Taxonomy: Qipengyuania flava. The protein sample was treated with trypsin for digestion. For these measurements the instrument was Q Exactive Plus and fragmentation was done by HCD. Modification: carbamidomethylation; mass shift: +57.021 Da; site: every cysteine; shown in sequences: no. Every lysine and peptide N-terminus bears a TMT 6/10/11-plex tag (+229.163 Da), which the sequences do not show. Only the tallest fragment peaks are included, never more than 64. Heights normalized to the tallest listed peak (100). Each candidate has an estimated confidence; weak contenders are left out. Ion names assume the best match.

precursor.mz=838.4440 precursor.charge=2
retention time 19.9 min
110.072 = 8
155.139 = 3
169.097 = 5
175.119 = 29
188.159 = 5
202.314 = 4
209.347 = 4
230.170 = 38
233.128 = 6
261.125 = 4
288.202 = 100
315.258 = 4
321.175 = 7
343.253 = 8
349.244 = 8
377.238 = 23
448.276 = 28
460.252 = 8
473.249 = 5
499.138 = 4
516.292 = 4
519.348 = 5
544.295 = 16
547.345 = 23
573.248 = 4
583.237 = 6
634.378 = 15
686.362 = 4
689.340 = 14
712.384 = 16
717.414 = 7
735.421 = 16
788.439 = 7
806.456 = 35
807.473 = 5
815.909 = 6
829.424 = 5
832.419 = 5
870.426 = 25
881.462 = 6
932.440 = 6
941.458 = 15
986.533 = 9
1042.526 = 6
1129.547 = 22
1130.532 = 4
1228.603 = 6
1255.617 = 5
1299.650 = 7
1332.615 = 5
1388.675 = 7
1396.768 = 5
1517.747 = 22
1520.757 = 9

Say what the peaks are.
| m/z | ion |
|---|---|
| 175.12 | y1 |
| 288.20 | y2 |
| 460.25 | y4 |
| 870.43 | y8 |
| 941.46 | y9 |
| 1042.53 | y10 |
| 1129.55 | y11 |
| 1228.60 | y12 |
| 1299.65 | y13 |
| 377.24 | b1 |
| 448.28 | b2 |
| 547.35 | b3 |
| 634.38 | b4 |
| 735.42 | b5 |
| 806.46 | b6 |
| 1388.68 | b12 |
| 717.41 | b5-H2O |
| 788.44 | b6-H2O |
| 349.24 | a1 |
| 519.35 | a3 |
| 169.10 | int AP |
| 583.24 | int PPSEGD |
| 230.17 | intact tag |

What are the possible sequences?
FAVSTAPPSEGDLR (99%)